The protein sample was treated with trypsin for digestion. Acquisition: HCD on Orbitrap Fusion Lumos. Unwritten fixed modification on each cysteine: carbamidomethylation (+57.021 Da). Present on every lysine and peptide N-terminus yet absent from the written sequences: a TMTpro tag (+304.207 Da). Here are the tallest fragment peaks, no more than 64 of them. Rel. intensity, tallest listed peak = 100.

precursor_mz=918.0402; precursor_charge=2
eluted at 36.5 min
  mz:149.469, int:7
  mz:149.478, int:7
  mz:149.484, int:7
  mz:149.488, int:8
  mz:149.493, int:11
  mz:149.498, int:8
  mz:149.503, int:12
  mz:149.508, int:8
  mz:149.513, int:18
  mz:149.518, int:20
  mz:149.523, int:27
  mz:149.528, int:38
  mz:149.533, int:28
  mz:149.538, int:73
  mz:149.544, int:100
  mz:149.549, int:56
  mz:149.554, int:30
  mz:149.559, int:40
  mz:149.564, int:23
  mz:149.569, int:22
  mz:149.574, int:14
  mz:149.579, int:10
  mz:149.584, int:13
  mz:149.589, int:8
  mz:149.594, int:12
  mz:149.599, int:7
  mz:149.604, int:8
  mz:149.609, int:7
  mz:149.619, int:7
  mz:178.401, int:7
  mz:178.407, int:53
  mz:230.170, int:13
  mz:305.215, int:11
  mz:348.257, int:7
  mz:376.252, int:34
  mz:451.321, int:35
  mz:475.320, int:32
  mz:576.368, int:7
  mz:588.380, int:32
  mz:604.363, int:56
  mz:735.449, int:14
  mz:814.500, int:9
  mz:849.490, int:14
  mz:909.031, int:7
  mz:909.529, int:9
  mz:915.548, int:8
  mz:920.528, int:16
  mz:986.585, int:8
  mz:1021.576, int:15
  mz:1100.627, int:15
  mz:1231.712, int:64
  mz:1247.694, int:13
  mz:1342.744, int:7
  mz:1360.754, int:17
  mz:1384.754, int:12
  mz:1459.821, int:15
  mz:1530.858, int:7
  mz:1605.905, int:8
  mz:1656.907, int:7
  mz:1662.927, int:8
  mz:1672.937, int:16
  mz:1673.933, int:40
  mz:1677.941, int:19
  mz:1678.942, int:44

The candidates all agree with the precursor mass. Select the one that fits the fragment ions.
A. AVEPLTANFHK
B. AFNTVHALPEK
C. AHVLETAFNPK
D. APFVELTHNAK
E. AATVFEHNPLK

It is A, AVEPLTANFHK. Matches (b and y ions) = 18 for A, 4 for B, 4 for C, 4 for D and 4 for E.

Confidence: 99%
Peak annotations:
305.215 → intact tag
348.257 → a1
376.252 → b1
451.321 → y1
475.320 → b2
576.368 → a3
588.380 → y2
604.363 → b3
735.449 → y3
814.500 → b5
849.490 → y4
909.031 → p-H2O^2+
909.529 → p-NH3^2+
915.548 → b6
920.528 → y5
986.585 → b7
1021.576 → y6
1100.627 → b8
1231.712 → y8
1247.694 → b9
1342.744 → y9-H2O
1360.754 → y9
1384.754 → b10
1459.821 → y10